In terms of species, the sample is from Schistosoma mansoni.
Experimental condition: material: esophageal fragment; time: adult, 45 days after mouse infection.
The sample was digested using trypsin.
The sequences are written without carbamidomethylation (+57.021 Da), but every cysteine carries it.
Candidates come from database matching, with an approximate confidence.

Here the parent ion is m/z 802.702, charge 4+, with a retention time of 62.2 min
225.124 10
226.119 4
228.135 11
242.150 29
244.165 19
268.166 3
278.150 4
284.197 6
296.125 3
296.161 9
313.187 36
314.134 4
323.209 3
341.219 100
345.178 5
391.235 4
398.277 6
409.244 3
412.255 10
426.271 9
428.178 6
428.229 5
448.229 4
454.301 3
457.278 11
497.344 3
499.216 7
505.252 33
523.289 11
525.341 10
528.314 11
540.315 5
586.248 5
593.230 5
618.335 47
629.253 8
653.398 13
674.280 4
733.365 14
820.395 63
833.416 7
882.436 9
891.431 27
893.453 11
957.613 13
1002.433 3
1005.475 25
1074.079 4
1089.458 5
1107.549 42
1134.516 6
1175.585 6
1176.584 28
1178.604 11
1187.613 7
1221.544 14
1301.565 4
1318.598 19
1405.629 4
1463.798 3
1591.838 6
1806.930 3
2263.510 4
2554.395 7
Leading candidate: LQAIVQPPTINTETQTMVERPPPVILPPK [0.90]
Explained intensity: 37% | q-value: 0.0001 | Protein match: SH3_10 domain-containing protein (A0A5K4F489)
Peak annotations: y3 = 341.22, b3 = 313.19, b2 = 242.15, y2 = 244.17, b6 = 653.40, y9 = 957.61, PPTIN internal = 523.29, QAIV internal = 412.26, b5 = 525.34, b2-NH3 = 225.12, b4 = 426.27, b3-NH3 = 296.16, y5^2+ = 284.20, a4 = 398.28, PPPV internal = 391.24, y19^2+ = 1074.08, a5 = 497.34, y4 = 454.30, y3-H2O = 323.21, b4-NH3 = 409.24
Another precursor seems to contribute: SGVTSMEFYSPSENASDIGSWR [z=3] - b4 = 345.18, y3 = 448.23, y4 = 505.25, y5 = 618.34, y6 = 733.37, y7 = 820.40, y8 = 891.43, y9 = 1005.48, b10 = 1089.46, y10 = 1134.52, y11 = 1221.54, y12 = 1318.60, y13 = 1405.63